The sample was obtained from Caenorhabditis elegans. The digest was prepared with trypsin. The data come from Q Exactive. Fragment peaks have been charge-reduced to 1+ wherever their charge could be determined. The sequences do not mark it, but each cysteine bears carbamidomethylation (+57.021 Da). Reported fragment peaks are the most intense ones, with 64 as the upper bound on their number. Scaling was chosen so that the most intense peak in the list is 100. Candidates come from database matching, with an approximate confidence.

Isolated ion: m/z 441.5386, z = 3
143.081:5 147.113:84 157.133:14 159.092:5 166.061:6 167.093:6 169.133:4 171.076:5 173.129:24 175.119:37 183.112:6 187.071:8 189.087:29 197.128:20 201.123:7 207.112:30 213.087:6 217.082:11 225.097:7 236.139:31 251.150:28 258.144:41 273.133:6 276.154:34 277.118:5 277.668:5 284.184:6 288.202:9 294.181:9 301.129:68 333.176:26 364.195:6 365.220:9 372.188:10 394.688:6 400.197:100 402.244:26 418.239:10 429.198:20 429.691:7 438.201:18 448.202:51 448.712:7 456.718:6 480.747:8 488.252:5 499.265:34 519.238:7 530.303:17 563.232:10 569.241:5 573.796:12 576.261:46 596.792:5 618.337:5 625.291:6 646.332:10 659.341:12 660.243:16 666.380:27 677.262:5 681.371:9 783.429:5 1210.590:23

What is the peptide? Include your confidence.
YHVVFNDGDEK, probability 0.99

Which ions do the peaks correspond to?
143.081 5 ?
147.113 84 y1
157.133 14 ?
159.092 5 ?
166.061 6 ?
167.093 6 ?
169.133 4 ?
171.076 5 ?
173.129 24 ?
175.119 37 ?
183.112 6 ?
187.071 8 ?
189.087 29 ?
197.128 20 ?
201.123 7 ?
207.112 30 ?
213.087 6 ?
217.082 11 ?
225.097 7 ?
236.139 31 ?
251.150 28 ?
258.144 41 y2-H2O
273.133 6 a2
276.154 34 y2
277.118 5 ?
277.668 5 ?
284.184 6 ?
288.202 9 ?
294.181 9 ?
301.129 68 b2
333.176 26 ?
364.195 6 ?
365.220 9 ?
372.188 10 ?
394.688 6 ?
400.197 100 b3
402.244 26 ?
418.239 10 ?
429.198 20 b7-H2O^2+
429.691 7 b7-NH3^2+
438.201 18 b7^2+
448.202 51 y4
448.712 7 ?
456.718 6 ?
480.747 8 ?
488.252 5 ?
499.265 34 b4
519.238 7 ?
530.303 17 ?
563.232 10 y5
569.241 5 ?
573.796 12 ?
576.261 46 ?
596.792 5 ?
618.337 5 a5
625.291 6 ?
646.332 10 b5
659.341 12 ?
660.243 16 y6-NH3
666.380 27 ?
677.262 5 y6
681.371 9 ?
783.429 5 ?
1210.590 23 ?